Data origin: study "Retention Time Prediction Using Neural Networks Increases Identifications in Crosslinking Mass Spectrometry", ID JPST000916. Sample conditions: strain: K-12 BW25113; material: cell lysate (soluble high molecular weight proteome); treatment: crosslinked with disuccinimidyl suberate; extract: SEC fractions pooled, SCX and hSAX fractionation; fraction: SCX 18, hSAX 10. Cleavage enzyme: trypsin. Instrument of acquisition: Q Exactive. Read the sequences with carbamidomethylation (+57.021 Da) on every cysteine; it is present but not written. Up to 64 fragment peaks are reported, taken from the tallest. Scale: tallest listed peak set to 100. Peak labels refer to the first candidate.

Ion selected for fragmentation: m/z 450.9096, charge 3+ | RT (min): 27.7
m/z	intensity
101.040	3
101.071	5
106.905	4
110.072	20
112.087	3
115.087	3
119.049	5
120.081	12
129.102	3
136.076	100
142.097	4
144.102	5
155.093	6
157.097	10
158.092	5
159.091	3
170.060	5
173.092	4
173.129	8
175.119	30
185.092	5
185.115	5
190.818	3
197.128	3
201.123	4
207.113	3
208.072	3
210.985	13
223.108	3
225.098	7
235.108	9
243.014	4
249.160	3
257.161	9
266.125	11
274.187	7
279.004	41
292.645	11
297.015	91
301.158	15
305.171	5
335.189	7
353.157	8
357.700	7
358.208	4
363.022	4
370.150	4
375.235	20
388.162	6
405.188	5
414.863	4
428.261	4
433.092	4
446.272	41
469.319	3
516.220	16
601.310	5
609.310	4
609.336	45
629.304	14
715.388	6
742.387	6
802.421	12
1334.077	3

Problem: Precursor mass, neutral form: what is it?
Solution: It comes to 1349.707 Da, via (m/z − 1.00728) × 3.

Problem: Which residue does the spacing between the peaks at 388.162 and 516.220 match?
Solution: The spacing of 128.058 matches glutamine (Q), whose residue mass is 128.059.

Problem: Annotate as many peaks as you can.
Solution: 101.071: Q immonium, 110.072: H immonium, 112.087: R-NH3 immonium, 136.076: Y immonium, 158.092: y1-NH3, 173.092: int. AT, 173.129: int. TV-CO, 175.119: y1, 201.123: int. TV, 207.113: int. YA-CO, 223.108: a2, 225.098: int. SH, 235.108: int. YA, 257.161: y2-NH3, 266.125: int. HQ, 274.187: y2, 305.171: y5^2, 353.157: int. SHQ, 358.208: y3-NH3, 370.150: b3-H2O, 375.235: y3, 388.162: b3, 428.261: y4-H2O, 446.272: y4, 516.220: b4, 601.310: a5, 609.336: y5, 629.304: b5, 742.387: b6

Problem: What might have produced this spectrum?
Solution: YSHQLLYATVR
Confidence: confident